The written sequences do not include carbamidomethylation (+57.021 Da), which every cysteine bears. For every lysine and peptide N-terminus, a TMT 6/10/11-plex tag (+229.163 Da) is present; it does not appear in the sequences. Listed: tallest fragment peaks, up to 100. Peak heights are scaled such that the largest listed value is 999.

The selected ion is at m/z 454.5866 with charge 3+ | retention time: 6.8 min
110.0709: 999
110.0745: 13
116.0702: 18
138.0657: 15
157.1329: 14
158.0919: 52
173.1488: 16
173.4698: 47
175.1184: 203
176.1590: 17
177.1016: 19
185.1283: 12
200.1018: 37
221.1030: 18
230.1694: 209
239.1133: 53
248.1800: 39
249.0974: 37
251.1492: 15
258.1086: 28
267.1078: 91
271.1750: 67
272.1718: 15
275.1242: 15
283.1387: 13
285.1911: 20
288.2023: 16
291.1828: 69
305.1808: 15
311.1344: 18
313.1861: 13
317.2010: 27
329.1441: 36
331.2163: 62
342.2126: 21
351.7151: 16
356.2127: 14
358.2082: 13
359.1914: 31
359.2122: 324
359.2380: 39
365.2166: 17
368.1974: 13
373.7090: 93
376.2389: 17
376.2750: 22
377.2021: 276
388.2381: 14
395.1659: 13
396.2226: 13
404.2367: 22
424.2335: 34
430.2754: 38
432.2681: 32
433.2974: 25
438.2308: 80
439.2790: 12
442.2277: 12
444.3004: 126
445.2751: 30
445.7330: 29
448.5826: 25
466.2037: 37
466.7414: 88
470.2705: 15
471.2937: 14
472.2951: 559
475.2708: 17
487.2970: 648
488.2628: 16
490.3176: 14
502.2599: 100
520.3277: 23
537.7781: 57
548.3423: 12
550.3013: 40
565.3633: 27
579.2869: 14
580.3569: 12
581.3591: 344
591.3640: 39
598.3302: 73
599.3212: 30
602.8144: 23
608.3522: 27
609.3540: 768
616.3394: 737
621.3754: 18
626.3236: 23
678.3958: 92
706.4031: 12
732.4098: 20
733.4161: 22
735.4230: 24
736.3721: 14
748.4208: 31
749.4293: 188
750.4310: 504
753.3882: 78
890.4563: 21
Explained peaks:
y1 +R 175.1184
y2 +I 288.2023
y3 +A 359.2380
y4 +A 430.2754
y5 +G 487.2970
y6 +E 616.3394
y7²⁺ +H 377.2021
y8 +H 890.4563
y8²⁺ 445.7330
b1 +E 359.2122
b2 +L 472.2951
b3 +H 609.3540
b3²⁺ 305.1808
b4²⁺ +H 373.7090
b5²⁺ +E 438.2308
b6²⁺ +G 466.7414
b7²⁺ +A 502.2599
b8²⁺ +A 537.7781
y1-NH3 158.0919
y2-NH3 271.1750
y3-NH3 342.2126
y5-NH3 470.2705
y6-H2O 598.3302
y7-NH3 736.3721
y7-H2O²⁺ 368.1974
a1 331.2163
a2 444.3004
a3 581.3591
parent-H2O³⁺ 448.5826
AI-CO internal 157.1329
AI internal 185.1283
GAA internal 200.1018
HE-CO internal 239.1133
HE-H2O internal 249.0974
LH internal 251.1492
EGA internal 258.1086
HE internal 267.1078
HH internal 275.1242
GAAI internal 313.1861
EGAA internal 329.1441
HEGA internal 395.1659
imm H 110.0709
tag ion 230.1694
Proposed peptides:
1. ELHHEGAAIR (0.99)
Modified residues: only the fixed ones; Precursor error: -2.5 ppm; Protein: Putative oxysterol binding protein (CTHT_0051110, G0SDA8); Species: Chaetomium thermophilum; Measured neutral mass: 1360.738 Da; Stretches of unproven order: none

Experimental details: The origin of the sample is Thermochaetoides thermophila. Sample details: strain: CGMCC 3.17990; material: mycelium; medium: CCM medium; time: 3 days growth; temperature: 30, 50 and 55 °C mixed in one TMT set; fraction: 7. Digested with trypsin. Instrument = Q Exactive Plus; fragmentation = HCD.